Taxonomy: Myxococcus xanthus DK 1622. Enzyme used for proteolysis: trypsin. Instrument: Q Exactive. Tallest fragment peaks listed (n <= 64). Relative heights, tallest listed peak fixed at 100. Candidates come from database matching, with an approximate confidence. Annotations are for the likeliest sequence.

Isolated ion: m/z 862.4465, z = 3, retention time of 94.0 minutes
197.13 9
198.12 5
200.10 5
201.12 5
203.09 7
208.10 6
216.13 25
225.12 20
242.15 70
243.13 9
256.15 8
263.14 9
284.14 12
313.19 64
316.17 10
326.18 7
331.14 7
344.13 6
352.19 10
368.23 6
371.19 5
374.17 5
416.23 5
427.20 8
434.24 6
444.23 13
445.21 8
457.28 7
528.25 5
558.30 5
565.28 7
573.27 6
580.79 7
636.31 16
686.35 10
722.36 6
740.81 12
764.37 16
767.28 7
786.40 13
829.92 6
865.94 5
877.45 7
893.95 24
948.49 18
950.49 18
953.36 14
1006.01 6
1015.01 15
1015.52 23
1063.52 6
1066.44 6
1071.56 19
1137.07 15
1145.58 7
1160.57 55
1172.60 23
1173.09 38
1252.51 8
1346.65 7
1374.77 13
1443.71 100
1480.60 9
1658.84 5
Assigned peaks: 434.24 = y4; 565.28 = y5 +M; 636.31 = y6 +A; 764.37 = y7 +Q; 877.45 = y8 +L; 948.49 = y9 +A; 1063.52 = y10 +D; 1160.57 = y11 +P; 580.79 = y11++; 1346.65 = y12 +W; 1443.71 = y13 +P; 722.36 = y13++; 786.40 = y14++ +K; 1658.84 = y15 +S; 829.92 = y15++; 893.95 = y17++ +GA; 950.49 = y18++ +L; 1015.01 = y19++ +E; 1071.56 = y20++ +L; 1137.07 = y21++ +M; 1172.60 = y22++ +A; 242.15 = b2 +LQ; 313.19 = b3 +A; 444.23 = b4 +M; 686.35 = b6 +LE; 374.17 = y7-NH3++; 1006.01 = y19-H2O++; 225.12 = b2-NH3; 427.20 = b4-NH3; 416.23 = a4; 198.12 = internal SK-H2O; 200.10 = internal QA; 203.09 = internal AM; 216.13 = internal SK; 316.17 = internal AML; 331.14 = internal QAM; 371.19 = internal ELGA; 445.21 = internal AMLE; 1015.52 = y19++ isotope; 1173.09 = y22++ isotope
Call: LQAMLELGASKPWPDALQAMTGTR (prob. 0.99)
Modifications: none | Matched intensity: 79% | Bond coverage: 18 of 23 | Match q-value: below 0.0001 | Taxon: Myxococcus xanthus | Order not fixed by the main ion series: L1-Q2, G8-A9, T21-R24